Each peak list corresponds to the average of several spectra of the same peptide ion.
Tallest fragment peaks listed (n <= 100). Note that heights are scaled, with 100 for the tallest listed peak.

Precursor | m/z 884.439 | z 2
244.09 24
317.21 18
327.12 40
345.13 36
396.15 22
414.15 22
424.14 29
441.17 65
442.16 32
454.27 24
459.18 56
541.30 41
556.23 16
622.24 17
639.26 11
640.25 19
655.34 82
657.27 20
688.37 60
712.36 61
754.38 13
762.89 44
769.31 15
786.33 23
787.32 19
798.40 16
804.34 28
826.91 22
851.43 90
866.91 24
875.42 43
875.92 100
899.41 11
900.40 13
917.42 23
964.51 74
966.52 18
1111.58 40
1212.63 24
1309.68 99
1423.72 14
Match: DGATNPTFLYFSHGLK
Conf.: 0.99
Mods: none
Matched intensity: 90%
Bond coverage: 13 of 15
Order not fixed by the main ion series: G14-K16
What each peak is:
- 244.09: b3
- 317.21: y3
- 327.12: b4-H2O
- 345.13: b4
- 441.17: b5-H2O
- 442.16: b5-NH3
- 454.27: y4
- 459.18: b5
- 541.30: y5
- 556.23: b6
- 639.26: b7-H2O
- 640.25: b7-NH3
- 655.34: y11++
- 657.27: b7
- 688.37: y6
- 712.36: y12++
- 754.38: y13-NH3++
- 762.89: y13++
- 786.33: b8-H2O
- 787.32: b8-NH3
- 798.40: y14++
- 804.34: b8
- 826.91: y15++
- 851.43: y7
- 875.42: precursor-H2O++
- 875.92: precursor-NH3++
- 899.41: b9-H2O
- 900.40: b9-NH3
- 917.42: b9
- 964.51: y8
- 1111.58: y9
- 1212.63: y10
- 1309.68: y11
- 1423.72: y12

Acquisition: The sample originates from Zea mays. Peptides were fragmented with CID.